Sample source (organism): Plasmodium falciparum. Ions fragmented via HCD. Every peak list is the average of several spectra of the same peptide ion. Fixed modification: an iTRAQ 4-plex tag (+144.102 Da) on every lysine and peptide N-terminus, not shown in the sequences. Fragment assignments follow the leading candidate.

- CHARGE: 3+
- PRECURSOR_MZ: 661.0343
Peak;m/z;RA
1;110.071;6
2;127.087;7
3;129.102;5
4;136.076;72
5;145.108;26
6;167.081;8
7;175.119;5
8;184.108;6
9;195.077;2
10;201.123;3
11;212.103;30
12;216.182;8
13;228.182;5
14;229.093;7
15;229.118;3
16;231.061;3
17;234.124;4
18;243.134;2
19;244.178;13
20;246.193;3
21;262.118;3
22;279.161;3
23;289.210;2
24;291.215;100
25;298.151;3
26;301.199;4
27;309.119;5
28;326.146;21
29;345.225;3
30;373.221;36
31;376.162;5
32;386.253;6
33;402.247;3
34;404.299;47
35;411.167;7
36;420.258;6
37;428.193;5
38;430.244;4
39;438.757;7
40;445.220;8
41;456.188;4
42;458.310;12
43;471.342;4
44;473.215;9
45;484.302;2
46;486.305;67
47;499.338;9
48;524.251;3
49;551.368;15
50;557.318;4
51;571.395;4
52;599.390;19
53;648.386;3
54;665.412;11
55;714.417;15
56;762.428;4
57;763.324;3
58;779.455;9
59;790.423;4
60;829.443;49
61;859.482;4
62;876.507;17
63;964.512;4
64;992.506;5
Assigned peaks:
- y1, 291.215
- y2, 404.299
- y3, 551.368
- y4, 665.412
- y5, 779.455
- y6, 876.507
- y6^2, 438.757
- b1, 244.178
- b2, 373.221
- b3, 486.305
- b4, 599.390
- b5, 714.417
- b6, 829.443
- b7, 992.506
- y4-NH3, 648.386
- y5-NH3, 762.428
- y6-NH3, 859.482
- y6-NH3^2, 430.244
- a1, 216.182
- a2, 345.225
- a3, 458.310
- a4, 571.395
- a7, 964.512
- int. PN-CO, 184.108
- int. ID-CO, 201.123
- int. PN, 212.103
- int. NN, 229.093
- int. ID, 229.118
- int. DD, 231.061
- int. NF-CO, 234.124
- int. EL, 243.134
- int. NF, 262.118
- int. PNN, 326.146
- int. NNF, 376.162
- int. PNNF, 473.215
- immonium Y, 136.076
- tag ion, 145.108
Peptide matches: {"VELIDDYLPNNFIK": 0.99}
Modified residues: only the fixed ones
Explained intensity: 84%
From protein: Protein SEY1 homolog (SEY1, Q8ILT5)
Location: 799-812